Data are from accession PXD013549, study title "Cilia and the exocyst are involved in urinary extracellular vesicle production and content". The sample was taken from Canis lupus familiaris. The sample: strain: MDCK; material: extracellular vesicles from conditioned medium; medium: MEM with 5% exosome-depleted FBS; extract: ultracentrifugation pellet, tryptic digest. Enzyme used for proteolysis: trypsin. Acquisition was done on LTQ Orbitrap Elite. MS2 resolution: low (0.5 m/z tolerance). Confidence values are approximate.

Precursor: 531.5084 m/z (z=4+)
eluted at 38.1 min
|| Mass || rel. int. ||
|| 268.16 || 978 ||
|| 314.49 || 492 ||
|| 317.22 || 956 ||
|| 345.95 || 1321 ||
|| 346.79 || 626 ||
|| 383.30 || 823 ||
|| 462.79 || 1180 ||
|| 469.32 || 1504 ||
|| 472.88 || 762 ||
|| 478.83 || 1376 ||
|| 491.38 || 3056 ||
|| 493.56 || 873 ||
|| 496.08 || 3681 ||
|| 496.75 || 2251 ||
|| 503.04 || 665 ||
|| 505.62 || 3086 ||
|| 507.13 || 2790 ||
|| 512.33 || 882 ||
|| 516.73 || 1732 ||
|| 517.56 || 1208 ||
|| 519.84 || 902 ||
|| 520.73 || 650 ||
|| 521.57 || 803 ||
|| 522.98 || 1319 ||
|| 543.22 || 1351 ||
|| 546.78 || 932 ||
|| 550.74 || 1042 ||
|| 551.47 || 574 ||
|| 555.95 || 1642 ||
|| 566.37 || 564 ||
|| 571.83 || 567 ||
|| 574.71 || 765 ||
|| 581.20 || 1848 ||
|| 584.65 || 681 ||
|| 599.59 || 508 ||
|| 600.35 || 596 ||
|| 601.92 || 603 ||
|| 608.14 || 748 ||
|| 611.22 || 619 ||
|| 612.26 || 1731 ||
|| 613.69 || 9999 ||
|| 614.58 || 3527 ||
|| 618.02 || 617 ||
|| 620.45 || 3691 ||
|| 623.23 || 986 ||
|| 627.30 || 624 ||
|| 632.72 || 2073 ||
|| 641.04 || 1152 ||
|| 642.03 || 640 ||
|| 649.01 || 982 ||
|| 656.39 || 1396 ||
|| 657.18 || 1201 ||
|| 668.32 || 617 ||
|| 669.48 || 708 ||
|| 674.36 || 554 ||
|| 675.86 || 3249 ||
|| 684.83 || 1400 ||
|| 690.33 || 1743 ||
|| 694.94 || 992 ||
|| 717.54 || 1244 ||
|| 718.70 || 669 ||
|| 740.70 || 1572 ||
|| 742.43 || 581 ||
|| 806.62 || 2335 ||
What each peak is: {"383.30": "y3", "543.22": "y4", "690.33": "y5", "491.38": "y8^2+", "555.95": "y9^2+", "620.45": "y10^2+", "684.83": "y11^2+", "806.62": "y13^2+", "613.69": "y15^3+", "512.33": "b4", "627.30": "b5", "571.83": "b9^2+", "600.35": "b10^2+", "649.01": "b11^2+", "717.54": "b12^2+", "268.16": "b2-NH3"}
Peptide call: [+57.0215]-VKVKDQEEEGPHFC[+57.0215]AHR
Certainty: tentative
Other contenders: VK[+57.0215]VKDQEEEGPHFC[+57.0215]AHR, doubtful
The site of the modification is ambiguous.